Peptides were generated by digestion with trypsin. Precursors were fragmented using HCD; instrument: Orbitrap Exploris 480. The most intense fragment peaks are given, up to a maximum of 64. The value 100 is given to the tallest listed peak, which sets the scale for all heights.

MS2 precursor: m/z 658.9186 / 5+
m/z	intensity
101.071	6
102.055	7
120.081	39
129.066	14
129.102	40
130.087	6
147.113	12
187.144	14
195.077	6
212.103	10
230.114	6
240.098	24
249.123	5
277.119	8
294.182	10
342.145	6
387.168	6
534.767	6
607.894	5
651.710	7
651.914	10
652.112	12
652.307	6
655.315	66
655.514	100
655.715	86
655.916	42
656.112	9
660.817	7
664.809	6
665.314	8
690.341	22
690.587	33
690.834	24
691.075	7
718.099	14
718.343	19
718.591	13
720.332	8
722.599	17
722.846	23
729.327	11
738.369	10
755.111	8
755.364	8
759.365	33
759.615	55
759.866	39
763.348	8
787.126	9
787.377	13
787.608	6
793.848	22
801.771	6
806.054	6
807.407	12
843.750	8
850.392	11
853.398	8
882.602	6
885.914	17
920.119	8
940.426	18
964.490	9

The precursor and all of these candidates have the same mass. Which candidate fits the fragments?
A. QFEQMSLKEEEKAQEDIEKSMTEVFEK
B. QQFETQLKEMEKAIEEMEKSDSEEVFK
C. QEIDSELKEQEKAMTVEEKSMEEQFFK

B, sequence QQFETQLKEMEKAIEEMEKSDSEEVFK. For the b and y ions, the match counts are 2 for A, 16 for B and 3 for C.

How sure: 99%
Fragment annotation: 101.071 -> a1, 102.055 -> immonium E, 120.081 -> immonium F, 129.102 -> y1-H2O, 130.087 -> y1-NH3, 147.113 -> y1, 240.098 -> b2-NH3, 294.182 -> y2, 387.168 -> b3-NH3, 534.767 -> y9^2, 655.315 -> precursor-H2O^5, 655.514 -> precursor-NH3^5, 655.715 -> precursor-NH3^5+i, 655.916 -> precursor-NH3^5+2i, 656.112 -> precursor-NH3^5+3i, 664.809 -> y11^2, 665.314 -> y11^2+i, 720.332 -> y18^3, 729.327 -> y12^2, 738.369 -> y6, 763.348 -> y19^3, 787.377 -> b13-H2O^2, 793.848 -> y13^2, 806.054 -> y20^3, 843.750 -> y21^3, 850.392 -> y14^2, 853.398 -> y7, 885.914 -> y15^2, 920.119 -> y23^3, 940.426 -> y8